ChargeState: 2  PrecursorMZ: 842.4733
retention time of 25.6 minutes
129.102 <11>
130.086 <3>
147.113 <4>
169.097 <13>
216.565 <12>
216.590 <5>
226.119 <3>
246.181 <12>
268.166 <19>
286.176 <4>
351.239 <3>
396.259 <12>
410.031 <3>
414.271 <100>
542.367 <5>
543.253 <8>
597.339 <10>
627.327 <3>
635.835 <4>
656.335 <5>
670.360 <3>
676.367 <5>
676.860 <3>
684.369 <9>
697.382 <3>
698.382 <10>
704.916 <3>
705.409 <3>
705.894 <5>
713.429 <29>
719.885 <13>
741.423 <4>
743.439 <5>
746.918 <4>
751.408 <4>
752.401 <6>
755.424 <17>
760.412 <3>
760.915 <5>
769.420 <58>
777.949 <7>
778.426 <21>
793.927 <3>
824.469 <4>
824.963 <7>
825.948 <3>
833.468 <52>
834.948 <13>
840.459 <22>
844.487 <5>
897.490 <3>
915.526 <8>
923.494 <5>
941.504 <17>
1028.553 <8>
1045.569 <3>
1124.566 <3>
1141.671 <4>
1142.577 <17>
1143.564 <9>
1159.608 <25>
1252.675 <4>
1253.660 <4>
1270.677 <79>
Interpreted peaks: y1-H2O 129.102, y1-NH3 130.086, y1 147.113, int. PA 169.097, y2 246.181, int. PAV 268.166, int. IAT 286.176, y4-H2O 396.259, y4 414.271, y5 542.367, b4 543.253, b11-NH3++ 627.327, b11++ 635.835, b5 656.335, b12++ 684.369, y13-NH3++ 704.916, y13++ 713.429, b13++ 719.885, a6 741.423, y7 743.439, b6-H2O 751.408, b6-NH3 752.401, b14-H2O++ 760.412, b14-H2O++ M+1 760.915, b6 769.420, y14++ 777.949, parent-H2O++ 833.468, b7 840.459, y8 844.487, y9 915.526, b8-H2O 923.494, b8 941.504, b10-H2O 1124.566, b10 1142.577, b11 1270.677
Peptide: EEQRLIATSNKPAVK - 99%
PTMs: none; Chemical formula: C72H126N22O24; Monoisotopic mass: 1682.9315 Da; Mass error: +0.3 ppm; Explained intensity: 74%; Backbone bonds with an ion: 12 of 14; Protein: BTB/POZ domain-containing adapter for CUL3-mediated RhoA degradation protein 3 (Kctd10, Q922M3); Protein's organism: Mus musculus; Measured neutral mass: 1682.932 Da

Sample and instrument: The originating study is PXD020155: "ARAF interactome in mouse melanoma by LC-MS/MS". organism=Mus musculus. Enzyme: trypsin. Fragmentation was carried out by HCD, with Q Exactive HF-X as the instrument.